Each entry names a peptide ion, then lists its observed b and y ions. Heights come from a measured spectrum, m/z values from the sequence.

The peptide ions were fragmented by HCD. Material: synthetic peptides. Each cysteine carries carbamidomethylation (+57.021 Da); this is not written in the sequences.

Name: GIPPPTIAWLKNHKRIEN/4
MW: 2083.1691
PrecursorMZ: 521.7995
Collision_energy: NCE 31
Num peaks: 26
133.061 4 y1
171.113 16 b2
330.195 1 y5 2+
384.560 2 y9 3+
398.725 3 y6 2+
446.586 6 y10 3+
455.746 7 y7 2+
462.271 2 b5
470.265 7 y11 3+
519.794 11 y8 2+
531.289 5 y4
563.319 1 b6
573.993 31 y14 3+
576.336 18 y9 2+
606.344 100 y15 3+
638.695 80 y16 3+
659.383 3 y5
669.375 21 y10 2+
704.894 12 y11 2+
761.436 3 y12 2+
796.442 2 y6
811.960 4 y13 2+
860.486 21 y14 2+
909.013 8 y15 2+
910.485 4 y7
1038.580 1 y8

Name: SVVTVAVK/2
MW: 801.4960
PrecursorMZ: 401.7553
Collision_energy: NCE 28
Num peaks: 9
147.113 5 y1
187.108 37 b2
246.181 6 y2
286.176 2 b3
308.705 2 y6 2+
317.218 8 y3
416.287 8 y4
517.334 28 y5
616.403 100 y6

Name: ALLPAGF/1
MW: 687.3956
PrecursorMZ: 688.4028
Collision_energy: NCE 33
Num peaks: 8
166.086 3 y1
185.128 14 b2
223.108 5 y2
294.145 10 y3
298.213 4 b3
391.198 100 y4
395.265 2 b4
504.282 10 y5

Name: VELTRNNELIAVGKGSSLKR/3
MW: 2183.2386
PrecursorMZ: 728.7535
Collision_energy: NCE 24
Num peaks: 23
175.119 50 y1
388.243 12 y7 2+
416.754 38 y8 2+
466.288 38 y9 2+
478.743 38 b8 2+
501.806 38 y10 2+
535.285 50 b9 2+
558.348 12 y11 2+
590.362 12 y5
591.828 50 b10 2+
614.890 12 y12 2+
627.346 50 b11 2+
647.383 100 y6
775.478 25 y7
832.500 100 y8
931.568 25 y9
956.480 25 b8
1002.605 38 y10
1005.571 38 b19 2+
1069.564 38 b9
1182.648 12 b10
1253.685 25 b11
1352.753 12 b12

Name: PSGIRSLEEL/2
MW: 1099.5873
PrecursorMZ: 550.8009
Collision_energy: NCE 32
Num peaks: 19
132.102 29 y1
185.092 16 b2
242.114 5 b3
261.145 3 y2
299.669 2 b6 2+
355.198 1 b4
356.211 7 b7 2+
390.187 1 y3
420.732 26 b8 2+
485.254 32 b9 2+
511.299 6 b5
598.331 4 b6
711.415 15 b7
746.404 8 y6
840.457 56 b8
859.488 3 y7
916.510 51 y8
969.500 40 b9
1003.542 100 y9

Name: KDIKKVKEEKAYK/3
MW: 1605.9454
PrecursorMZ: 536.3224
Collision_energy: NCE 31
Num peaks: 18
147.113 15 y1
244.129 10 b2
310.176 10 y2
420.787 10 b7 2+
448.248 5 y7 2+
485.308 10 b4
497.782 5 y8 2+
561.830 10 y9 2+
613.877 5 b10 2+
625.877 15 y10 2+
638.351 10 y5
649.396 5 b11 2+
682.419 30 y11 2+
712.472 5 b6
730.927 40 b12 2+
739.932 100 y12 2+
767.393 15 y6
895.488 10 y7

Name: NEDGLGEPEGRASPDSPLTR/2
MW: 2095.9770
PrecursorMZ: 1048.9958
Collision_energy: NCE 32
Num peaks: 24
175.119 16 y1
244.093 3 b2
276.167 2 y2
416.141 4 b4
486.303 7 y4
529.225 2 b5
573.336 100 y5
578.807 14 y11 2+
691.855 33 y13 2+
715.289 2 b7
756.376 2 y14 2+
784.887 2 y15 2+
785.415 6 y7
869.940 92 y17 2+
872.447 5 y8
927.453 13 y18 2+
943.484 6 y9
991.974 3 y19 2+
1154.507 2 b11
1156.607 4 y11
1312.576 3 b13
1382.702 2 y13
1524.656 45 b15
1611.688 2 b16